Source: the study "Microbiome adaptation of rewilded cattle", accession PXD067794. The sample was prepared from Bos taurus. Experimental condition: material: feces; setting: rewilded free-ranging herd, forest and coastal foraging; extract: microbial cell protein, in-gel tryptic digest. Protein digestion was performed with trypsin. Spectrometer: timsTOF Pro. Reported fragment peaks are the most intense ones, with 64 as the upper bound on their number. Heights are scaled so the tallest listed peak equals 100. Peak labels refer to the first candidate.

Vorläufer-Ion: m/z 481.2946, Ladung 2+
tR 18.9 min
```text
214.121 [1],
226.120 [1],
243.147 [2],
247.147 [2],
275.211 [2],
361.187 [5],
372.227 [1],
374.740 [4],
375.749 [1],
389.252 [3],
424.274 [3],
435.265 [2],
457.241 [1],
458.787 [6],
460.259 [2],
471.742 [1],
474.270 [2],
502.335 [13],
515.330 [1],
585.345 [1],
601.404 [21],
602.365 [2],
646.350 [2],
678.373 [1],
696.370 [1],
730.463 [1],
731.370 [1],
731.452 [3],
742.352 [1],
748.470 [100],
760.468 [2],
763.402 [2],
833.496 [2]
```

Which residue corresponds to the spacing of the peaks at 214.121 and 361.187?
Gap 147.066: phenylalanine (F), residue mass 147.068.

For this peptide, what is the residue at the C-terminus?
K, that is, lysine.

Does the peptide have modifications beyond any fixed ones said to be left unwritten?
Yes. Modification list: carbamidomethylation on the N-terminus.

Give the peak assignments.
ion	m/z
y2 +KK	275.21
y3 +N	389.25
y4 +L	502.34
y5 +V	601.40
y6 +F	748.47
y6(2+)	374.74
y7(2+) +V	424.27
b2 +(cam)-GV	214.12
b3 +F	361.19
b4 +V	460.26
y3-NH3	372.23
y6-NH3	731.45
int(NK)	243.15
int(FVLN)	474.27

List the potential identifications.
1) (cam)-GVFVLNKK, probability 85%